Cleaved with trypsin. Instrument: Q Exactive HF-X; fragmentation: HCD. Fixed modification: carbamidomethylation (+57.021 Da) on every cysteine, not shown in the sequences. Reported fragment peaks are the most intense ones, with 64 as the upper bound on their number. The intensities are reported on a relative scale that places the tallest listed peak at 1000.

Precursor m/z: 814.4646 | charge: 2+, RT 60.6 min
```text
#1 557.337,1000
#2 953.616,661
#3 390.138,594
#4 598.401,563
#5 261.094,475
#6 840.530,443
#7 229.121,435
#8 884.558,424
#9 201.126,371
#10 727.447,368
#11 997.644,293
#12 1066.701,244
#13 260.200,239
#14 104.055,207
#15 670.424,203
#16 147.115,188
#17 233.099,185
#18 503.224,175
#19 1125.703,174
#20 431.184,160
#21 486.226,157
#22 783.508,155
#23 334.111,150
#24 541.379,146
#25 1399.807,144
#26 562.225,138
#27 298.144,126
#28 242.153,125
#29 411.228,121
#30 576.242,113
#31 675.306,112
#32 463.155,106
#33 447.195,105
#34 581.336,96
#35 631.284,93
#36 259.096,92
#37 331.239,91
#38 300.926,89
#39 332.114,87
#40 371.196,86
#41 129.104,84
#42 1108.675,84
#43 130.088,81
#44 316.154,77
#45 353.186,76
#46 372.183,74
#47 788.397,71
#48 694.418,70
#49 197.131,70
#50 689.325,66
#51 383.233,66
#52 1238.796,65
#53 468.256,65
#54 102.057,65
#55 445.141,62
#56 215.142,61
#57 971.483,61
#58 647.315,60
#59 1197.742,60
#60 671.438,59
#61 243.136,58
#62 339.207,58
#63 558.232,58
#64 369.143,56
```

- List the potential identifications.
  1. VESDMILLEGPAILK 99%

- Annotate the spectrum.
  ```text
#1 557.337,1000 none
#2 953.616,661 y9
#3 390.138,594 none
#4 598.401,563 y6
#5 261.094,475 none
#6 840.530,443 y8
#7 229.121,435 b2
#8 884.558,424 none
#9 201.126,371 a2
#10 727.447,368 y7
#11 997.644,293 none
#12 1066.701,244 y10
#13 260.200,239 y2
#14 104.055,207 immonium M
#15 670.424,203 none
#16 147.115,188 y1
#17 233.099,185 none
#18 503.224,175 none
#19 1125.703,174 none
#20 431.184,160 b4
#21 486.226,157 none
#22 783.508,155 none
#23 334.111,150 int(SDM)
#24 541.379,146 y5
#25 1399.807,144 y13
#26 562.225,138 b5
#27 298.144,126 b3-H2O
#28 242.153,125 none
#29 411.228,121 none
#30 576.242,113 none
#31 675.306,112 b6
#32 463.155,106 int(ESDM)
#33 447.195,105 int(SDMI)
#34 581.336,96 none
#35 631.284,93 none
#36 259.096,92 none
#37 331.239,91 none
#38 300.926,89 none
#39 332.114,87 int(ESD)
#40 371.196,86 none
#41 129.104,84 y1-H2O
#42 1108.675,84 none
#43 130.088,81 y1-NH3
#44 316.154,77 b3
#45 353.186,76 none
#46 372.183,74 none
#47 788.397,71 b7
#48 694.418,70 none
#49 197.131,70 none
#50 689.325,66 none
#51 383.233,66 none
#52 1238.796,65 none
#53 468.256,65 none
#54 102.057,65 immonium E
#55 445.141,62 none
#56 215.142,61 int(LE-CO)
#57 971.483,61 none
#58 647.315,60 a6
#59 1197.742,60 y11
#60 671.438,59 none
#61 243.136,58 int(LE)
#62 339.207,58 int(GPAI)
#63 558.232,58 none
#64 369.143,56 none
```